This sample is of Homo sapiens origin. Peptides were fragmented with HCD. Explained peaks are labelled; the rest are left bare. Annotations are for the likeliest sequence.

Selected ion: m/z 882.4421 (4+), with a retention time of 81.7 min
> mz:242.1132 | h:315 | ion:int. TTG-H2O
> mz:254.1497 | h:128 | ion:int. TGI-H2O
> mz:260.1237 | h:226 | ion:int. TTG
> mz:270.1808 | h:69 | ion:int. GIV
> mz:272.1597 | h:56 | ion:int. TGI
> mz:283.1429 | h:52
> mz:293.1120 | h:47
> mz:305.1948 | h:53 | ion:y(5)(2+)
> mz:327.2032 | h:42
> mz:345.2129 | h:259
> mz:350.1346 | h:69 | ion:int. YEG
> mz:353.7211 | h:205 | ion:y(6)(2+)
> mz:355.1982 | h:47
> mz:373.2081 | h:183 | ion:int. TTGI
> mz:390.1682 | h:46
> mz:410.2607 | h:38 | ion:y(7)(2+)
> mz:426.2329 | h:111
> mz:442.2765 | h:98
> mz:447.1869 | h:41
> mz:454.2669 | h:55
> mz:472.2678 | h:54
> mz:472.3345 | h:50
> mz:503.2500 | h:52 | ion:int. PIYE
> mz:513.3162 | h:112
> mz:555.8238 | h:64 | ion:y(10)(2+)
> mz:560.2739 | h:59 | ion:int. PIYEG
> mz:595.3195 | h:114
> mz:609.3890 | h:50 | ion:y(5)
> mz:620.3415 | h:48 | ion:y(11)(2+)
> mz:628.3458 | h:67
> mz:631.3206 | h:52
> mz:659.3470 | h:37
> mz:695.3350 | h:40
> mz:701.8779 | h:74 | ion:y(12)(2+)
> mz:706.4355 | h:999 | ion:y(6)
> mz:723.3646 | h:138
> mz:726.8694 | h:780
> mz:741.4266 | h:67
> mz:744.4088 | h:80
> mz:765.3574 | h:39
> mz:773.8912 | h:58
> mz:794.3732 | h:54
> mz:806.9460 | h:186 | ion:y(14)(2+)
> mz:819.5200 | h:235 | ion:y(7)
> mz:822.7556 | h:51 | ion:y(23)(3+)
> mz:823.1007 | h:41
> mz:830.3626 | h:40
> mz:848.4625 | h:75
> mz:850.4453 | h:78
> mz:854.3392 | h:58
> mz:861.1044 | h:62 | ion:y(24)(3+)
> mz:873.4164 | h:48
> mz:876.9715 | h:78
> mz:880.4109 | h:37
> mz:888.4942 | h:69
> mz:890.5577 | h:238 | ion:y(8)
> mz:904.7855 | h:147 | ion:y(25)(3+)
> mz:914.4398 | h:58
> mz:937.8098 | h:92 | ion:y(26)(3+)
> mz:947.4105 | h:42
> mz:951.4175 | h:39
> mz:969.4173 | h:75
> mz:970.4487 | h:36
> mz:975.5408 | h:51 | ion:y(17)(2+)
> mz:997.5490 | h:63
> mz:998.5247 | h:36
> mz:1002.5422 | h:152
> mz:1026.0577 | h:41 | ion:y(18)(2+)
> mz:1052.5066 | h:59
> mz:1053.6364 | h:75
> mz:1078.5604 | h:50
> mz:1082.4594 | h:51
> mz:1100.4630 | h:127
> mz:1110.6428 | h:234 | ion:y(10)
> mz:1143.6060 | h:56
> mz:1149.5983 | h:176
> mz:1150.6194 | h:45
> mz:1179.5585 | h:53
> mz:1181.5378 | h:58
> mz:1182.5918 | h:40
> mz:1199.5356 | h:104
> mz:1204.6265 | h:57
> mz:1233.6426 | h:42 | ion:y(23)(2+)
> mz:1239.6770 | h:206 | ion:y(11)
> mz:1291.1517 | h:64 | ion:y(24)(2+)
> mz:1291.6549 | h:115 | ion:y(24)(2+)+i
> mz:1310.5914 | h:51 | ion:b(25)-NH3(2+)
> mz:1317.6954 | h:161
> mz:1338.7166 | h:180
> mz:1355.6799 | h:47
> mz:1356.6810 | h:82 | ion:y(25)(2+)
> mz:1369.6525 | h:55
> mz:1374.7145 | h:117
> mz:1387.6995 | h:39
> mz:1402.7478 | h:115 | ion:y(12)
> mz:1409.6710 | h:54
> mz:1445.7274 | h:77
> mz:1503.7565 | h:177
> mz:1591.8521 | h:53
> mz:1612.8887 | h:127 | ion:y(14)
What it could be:
1. [+43.0058]-SGRTTGIVMDSGDGVTHTVPIYEGYALPHAILR [0.90]
Calculated mass: 3525.7675 Da
Matched intensity: 47%
Cleavages seen: 14 of 32
Observed mass: 3525.739 Da